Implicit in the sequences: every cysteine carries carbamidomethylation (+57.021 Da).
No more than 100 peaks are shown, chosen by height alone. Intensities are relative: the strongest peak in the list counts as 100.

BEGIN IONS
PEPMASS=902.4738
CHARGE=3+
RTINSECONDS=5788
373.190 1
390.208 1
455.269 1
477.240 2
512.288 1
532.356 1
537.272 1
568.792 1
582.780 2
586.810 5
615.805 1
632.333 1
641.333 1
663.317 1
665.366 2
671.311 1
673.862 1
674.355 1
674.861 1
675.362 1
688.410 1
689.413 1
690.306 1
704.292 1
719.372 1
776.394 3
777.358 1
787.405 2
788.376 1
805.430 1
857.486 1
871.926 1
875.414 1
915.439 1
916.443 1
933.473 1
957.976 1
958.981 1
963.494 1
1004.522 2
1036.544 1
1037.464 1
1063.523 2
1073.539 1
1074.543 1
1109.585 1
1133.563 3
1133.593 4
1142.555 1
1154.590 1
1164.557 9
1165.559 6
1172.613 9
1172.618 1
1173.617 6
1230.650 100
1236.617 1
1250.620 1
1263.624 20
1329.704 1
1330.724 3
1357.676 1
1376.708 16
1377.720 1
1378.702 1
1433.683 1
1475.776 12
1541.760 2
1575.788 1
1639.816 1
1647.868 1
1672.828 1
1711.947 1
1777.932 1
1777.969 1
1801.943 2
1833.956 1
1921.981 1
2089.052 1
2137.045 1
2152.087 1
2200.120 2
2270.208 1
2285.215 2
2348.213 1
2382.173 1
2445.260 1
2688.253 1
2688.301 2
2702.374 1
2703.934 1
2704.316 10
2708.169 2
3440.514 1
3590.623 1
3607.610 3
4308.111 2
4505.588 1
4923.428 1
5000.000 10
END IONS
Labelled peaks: 1230.650 (y11) | 1263.624 (b12) | 1376.708 (b13) | 1475.776 (b14) | 1164.557 (b11) | 1165.559 (b11 M+1) | 1133.593 (y10) | 776.394 (y7) | 665.366 (y12 2+) | 477.240 (y4) | 1004.522 (b10) | 1329.704 (y12) | 455.269 (internal PPFI) | 1073.539 (y20 2+) | 1377.720 (b13 M+1) | 933.473 (b9) | 688.410 (b6) | 373.190 (y3-NH3) | 641.333 (internal PPFIGE) | 719.372 (y6) | 390.208 (y3) | 1036.544 (y9) | 512.288 (internal PPFIG)
Peptide: LLLGYQGGMACVIVPPFIGEISSQR, probability 0.90
Mods: only the fixed ones
Precursor error: -3.1 ppm
Stretches of unproven order: L1-Y5, G7-M9, F17-I18, E20-I21, S23-R25

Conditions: Sample from Adineta vaga. Recorded for this sample: material: whole animal soluble protein extract. Protein digestion was performed with trypsin. Acquired on timsTOF Pro.